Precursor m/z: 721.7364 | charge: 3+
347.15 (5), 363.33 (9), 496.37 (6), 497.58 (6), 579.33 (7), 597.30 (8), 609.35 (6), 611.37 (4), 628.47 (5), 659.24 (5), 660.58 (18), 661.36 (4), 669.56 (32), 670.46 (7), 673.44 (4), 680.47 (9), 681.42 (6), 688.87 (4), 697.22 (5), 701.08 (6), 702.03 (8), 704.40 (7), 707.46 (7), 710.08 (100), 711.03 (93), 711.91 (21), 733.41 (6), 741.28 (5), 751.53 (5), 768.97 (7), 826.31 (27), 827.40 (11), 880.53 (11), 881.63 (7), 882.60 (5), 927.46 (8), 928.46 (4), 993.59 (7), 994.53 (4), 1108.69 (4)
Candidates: {"TPIAILAAEIDQTTPPALAEK": "99%"}
Modified residues: none
Monoisotopic mass: 2162.1835 Da
Error: +1.8 ppm
Matched intensity: 34%
Source protein: Dienelactone hydrolase domain-containing protein (KP509_04G083800, A0A8T2UZ14)
Organism: Ceratopteris richardii
Order taken from the database: T1-I5, P16-L18, A19-K21
Annotation:
347.15 5 y3
363.33 9 y7 2+
496.37 6 b5
497.58 6 unassigned
579.33 7 unassigned
597.30 8 unassigned
609.35 6 b6
611.37 4 y6-NH3
628.47 5 y6
659.24 5 unassigned
660.58 18 b13-H2O 2+
661.36 4 unassigned
669.56 32 b13 2+
670.46 7 unassigned
673.44 4 unassigned
680.47 9 b7
681.42 6 unassigned
688.87 4 unassigned
697.22 5 unassigned
701.08 6 unassigned
702.03 8 unassigned
704.40 7 unassigned
707.46 7 unassigned
710.08 100 unassigned
711.03 93 unassigned
711.91 21 unassigned
733.41 6 unassigned
741.28 5 unassigned
751.53 5 b8
768.97 7 unassigned
826.31 27 y8 or y16-NH3 2+
827.40 11 unassigned
880.53 11 b9
881.63 7 b9 isotope
882.60 5 unassigned
927.46 8 y9
928.46 4 y9 isotope
993.59 7 b10
994.53 4 b10 isotope
1108.69 4 b11

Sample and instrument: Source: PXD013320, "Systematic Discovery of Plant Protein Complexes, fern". Biological source: Ceratopteris richardii. Sample details: run type: fraction series; material: frond extract; extract: native extract, size exclusion chromatography. Proteolysis was carried out with trypsin. The mass spectrometer was Orbitrap Fusion. Fragment m/z values are accurate only to about 0.5.